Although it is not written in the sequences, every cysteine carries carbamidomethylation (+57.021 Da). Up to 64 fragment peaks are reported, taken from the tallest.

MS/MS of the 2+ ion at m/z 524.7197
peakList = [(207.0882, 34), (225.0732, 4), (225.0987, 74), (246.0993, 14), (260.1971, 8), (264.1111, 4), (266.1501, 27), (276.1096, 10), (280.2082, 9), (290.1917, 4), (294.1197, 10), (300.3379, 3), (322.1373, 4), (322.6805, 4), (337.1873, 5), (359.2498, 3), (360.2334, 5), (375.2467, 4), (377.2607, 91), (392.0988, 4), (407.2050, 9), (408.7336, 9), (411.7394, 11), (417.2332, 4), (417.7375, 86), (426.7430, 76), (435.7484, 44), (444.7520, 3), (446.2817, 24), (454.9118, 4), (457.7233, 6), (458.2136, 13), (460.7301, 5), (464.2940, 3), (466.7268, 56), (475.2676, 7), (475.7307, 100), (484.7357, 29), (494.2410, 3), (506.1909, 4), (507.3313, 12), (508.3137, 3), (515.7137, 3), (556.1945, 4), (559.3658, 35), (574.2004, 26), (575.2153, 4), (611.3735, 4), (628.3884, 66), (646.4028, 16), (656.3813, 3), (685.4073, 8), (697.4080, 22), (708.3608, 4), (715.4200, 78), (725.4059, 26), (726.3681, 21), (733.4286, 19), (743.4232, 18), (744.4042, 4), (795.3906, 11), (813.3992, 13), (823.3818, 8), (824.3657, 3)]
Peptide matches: {"HSS[Phospho]IS[Phospho]PVR[Label:13C(6)]": "65%", "HS[Phospho]SIS[Phospho]PVR[Label:13C(6)]": "35%"}
Source protein: Cyclin-dependent kinase 12 (CDK12, Q9NYV4)
Residues: 381-388
Species: Homo sapiens
Annotated peaks under the best match: {"207.0882": "b2-H2O", "225.0987": "b2", "280.2082": "y2", "294.1197": "b3-H3PO4", "359.2498": "y3-H2O", "360.2334": "y3-NH3", "377.2607": "y3", "392.0988": "b3", "407.2050": "b4-H3PO4", "446.2817": "y4-H3PO4", "475.7307": "prec-H3PO4^2", "515.7137": "prec-H2O^2", "559.3658": "y5-H3PO4", "574.2004": "b5-H3PO4", "726.3681": "y6-H3PO4", "813.3992": "y7-H3PO4"}

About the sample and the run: The sample was prepared from Homo sapiens. Recorded for this sample: strain: Jurkat (CD22BBz CAR clone) co-incubated with NALM6; material: cells; time: 15 min co-incubation; extract: phosphopeptides (TiO2 and Fe-NTA enrichment); fraction: high pH fraction 6. The protease used was trypsin. Fragmentation was carried out by HCD, with Q Exactive HF-X as the instrument.